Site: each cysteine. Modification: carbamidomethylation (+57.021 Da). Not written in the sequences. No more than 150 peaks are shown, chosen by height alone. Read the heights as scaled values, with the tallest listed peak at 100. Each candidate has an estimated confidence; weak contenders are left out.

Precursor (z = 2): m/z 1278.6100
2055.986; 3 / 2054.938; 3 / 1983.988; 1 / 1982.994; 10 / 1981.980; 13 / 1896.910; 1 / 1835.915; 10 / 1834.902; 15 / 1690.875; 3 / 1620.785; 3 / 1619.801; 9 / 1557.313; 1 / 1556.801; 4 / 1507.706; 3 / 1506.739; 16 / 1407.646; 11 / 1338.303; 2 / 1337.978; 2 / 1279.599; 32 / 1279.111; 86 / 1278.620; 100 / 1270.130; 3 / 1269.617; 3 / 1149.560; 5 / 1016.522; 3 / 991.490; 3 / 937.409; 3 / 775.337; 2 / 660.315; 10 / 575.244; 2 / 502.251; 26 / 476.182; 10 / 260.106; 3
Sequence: VCSEVFGSAIVEFDKIDSAPEEK, 99%
PTMs: only the fixed ones
Calculated monoisotopic mass: 2555.2101 Da
Error: -1.8 ppm
Intensity explained: 41%
Bond coverage: 12 of 22
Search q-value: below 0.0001
From protein: Elongation factor Tu-A (tufA, Q88QP8)
Residues: 35-57
Interpreted peaks: b2 = 260.106, b4 = 476.182, y4 = 502.251, b5 = 575.244, y6 = 660.315, y7 = 775.337, b9 = 937.409, y18^2 = 991.490, y9 = 1016.522, b11 = 1149.560, precursor-H2O^2 = 1269.617, precursor-H2O^2 13C = 1270.130, y12 = 1407.646, y13 = 1506.739, y14 = 1619.801, y15 = 1690.875, y17 = 1834.902, y17 13C = 1835.915, b17 = 1896.910, y18 = 1981.980, y18 13C = 1982.994, y18 13C2 = 1983.988, b19 = 2054.938

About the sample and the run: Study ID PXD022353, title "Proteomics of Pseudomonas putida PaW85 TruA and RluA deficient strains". In terms of species, the sample is from Pseudomonas putida KT2440. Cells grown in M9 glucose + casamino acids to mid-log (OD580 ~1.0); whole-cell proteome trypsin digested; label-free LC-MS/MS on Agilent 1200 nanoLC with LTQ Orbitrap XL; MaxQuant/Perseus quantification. The sample: strain: PaW85 (KT2440 isogenic); material: whole cells; genotype: wild type; medium: M9 glucose + casamino acids; time: mid-log phase. Proteolysis was carried out with trypsin. The mass spectrometer was LTQ Orbitrap XL.